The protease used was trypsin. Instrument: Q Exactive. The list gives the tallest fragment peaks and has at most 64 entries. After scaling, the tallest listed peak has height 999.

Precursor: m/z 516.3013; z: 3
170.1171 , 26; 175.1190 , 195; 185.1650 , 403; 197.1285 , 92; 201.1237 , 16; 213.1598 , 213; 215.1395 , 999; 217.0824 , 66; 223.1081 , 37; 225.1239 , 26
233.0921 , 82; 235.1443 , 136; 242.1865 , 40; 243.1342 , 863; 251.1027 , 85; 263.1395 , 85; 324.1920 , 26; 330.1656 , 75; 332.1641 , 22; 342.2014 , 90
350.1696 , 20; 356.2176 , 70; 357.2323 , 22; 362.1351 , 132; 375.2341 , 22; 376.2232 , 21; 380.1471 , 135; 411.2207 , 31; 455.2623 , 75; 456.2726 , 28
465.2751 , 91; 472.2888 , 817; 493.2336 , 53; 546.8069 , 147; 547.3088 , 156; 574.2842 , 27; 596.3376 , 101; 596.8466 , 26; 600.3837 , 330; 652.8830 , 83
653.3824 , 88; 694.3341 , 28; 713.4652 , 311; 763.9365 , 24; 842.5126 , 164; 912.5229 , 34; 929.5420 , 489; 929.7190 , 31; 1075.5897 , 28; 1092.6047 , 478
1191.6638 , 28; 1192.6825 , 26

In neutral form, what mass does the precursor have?
Applying (m/z − 1.00728) × 3 yields 1545.882 Da.

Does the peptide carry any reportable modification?
None to report.

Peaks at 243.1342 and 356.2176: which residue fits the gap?
The separation is 113.0834, consistent with leucine or isoleucine (L/I) at residue mass 113.0841.

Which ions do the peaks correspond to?
mz,ion
175.1190,y1
185.1650,internal-LV-CO
201.1237,internal-SI
213.1598,internal-LV
215.1395,a2
217.0824,internal-SE
223.1081,internal-YS-CO
225.1239,b2-H2O
233.0921,internal-YS-H2O
235.1443,internal-VY-CO
242.1865,internal-LK
243.1342,b2
251.1027,internal-YS
263.1395,internal-VY
324.1920,internal-ELV-H2O
330.1656,internal-SEL
342.2014,internal-ELV
350.1696,internal-VYS
356.2176,b3
362.1351,internal-YSE-H2O
375.2341,y3
376.2232,internal-LVY
380.1471,internal-YSE
455.2623,y4-NH3
456.2726,y8-H2O²⁺
465.2751,y8²⁺
472.2888,y4
546.8069,y9²⁺
547.3088,y9²⁺ M+1
596.3376,y10²⁺
600.3837,y5
652.8830,y11²⁺
653.3824,y11²⁺ M+1
713.4652,y6
842.5126,y7
912.5229,y8-NH3
929.5420,y8
1092.6047,y9
1191.6638,y10

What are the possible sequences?
LELVYSELKPSIR
Match probability: 0.99

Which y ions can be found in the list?
y1, y3, y4, y5, y6, y7, y8, y9, y10 and y11.

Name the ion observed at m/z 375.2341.
m/z 375.2341: y3, the last 3 residues (SIR), charge 1+.